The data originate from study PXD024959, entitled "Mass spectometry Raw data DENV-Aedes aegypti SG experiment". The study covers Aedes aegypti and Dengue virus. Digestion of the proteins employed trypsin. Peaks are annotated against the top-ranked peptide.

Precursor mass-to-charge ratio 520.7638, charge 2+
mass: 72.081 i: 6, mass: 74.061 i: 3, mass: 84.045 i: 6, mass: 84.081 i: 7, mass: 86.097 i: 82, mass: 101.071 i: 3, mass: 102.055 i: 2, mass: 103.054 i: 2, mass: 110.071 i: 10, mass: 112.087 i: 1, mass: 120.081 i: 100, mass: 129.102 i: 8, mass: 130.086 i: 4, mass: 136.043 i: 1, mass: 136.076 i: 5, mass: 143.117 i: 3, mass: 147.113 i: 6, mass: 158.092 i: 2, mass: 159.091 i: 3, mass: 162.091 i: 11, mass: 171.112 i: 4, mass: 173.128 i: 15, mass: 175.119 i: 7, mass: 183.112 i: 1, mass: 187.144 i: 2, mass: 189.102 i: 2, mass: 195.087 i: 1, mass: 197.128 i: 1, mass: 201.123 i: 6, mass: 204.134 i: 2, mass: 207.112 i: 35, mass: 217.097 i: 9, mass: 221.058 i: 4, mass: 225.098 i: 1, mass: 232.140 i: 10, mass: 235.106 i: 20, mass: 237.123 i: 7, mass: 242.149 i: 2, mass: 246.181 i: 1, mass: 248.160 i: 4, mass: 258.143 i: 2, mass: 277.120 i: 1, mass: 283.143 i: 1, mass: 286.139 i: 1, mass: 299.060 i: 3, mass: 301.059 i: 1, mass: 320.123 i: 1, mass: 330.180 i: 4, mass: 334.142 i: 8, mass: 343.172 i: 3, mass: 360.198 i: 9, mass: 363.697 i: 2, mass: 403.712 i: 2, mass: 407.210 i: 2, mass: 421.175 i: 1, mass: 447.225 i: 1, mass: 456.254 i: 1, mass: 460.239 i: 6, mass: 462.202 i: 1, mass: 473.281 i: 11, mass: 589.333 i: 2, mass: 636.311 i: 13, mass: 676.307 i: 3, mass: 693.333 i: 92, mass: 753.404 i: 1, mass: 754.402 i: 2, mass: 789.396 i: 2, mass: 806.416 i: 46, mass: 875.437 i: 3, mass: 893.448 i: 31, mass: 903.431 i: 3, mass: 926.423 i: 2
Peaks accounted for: y(1) +R = 175.12; y(2) +G = 232.14; y(3) +Q = 360.20; y(4) +L = 473.28; y(5) +M[+31.9898] = 636.31; y(6) +G = 693.33; y(7) +L = 806.42; y(7)^2+ = 403.71; y(8) +S = 893.45; y(8)^2+ = 447.23; b(2) +FS = 235.11; y(1)-NH3 = 158.09; y(3)-NH3 = 343.17; y(4)-NH3 = 456.25; y(6)-NH3 = 676.31; y(7)-NH3 = 789.40; y(8)-H2O = 875.44; b(2)-H2O = 217.10; b(3)-H2O = 330.18; a(2) = 207.11; int(LG-CO) = 143.12; int(LG) = 171.11; int(SL-CO) = 173.13; int(SL-H2O) = 183.11; int(SL) = 201.12; int(GM[+31.9898]) = 221.06; int(LQ) = 242.15; int(SLG) = 258.14; int(M[+31.9898]L) = 277.12; int(LGM[+31.9898]) = 334.14; int(SLGM[+31.9898]) = 421.18; int(GM[+31.9898]LQ) = 462.20; Q-NH3 immonium = 84.05; L/I immonium = 86.10; Q immonium = 101.07; R-NH3 immonium = 112.09; F immonium = 120.08
Possible identities:
* FSLGM[+31.9898]LQGR - 0.90
Chemical formula: C44H73N13O14S | Theoretical neutral mass: 1039.5121 Da | Bond coverage: 8 of 8 | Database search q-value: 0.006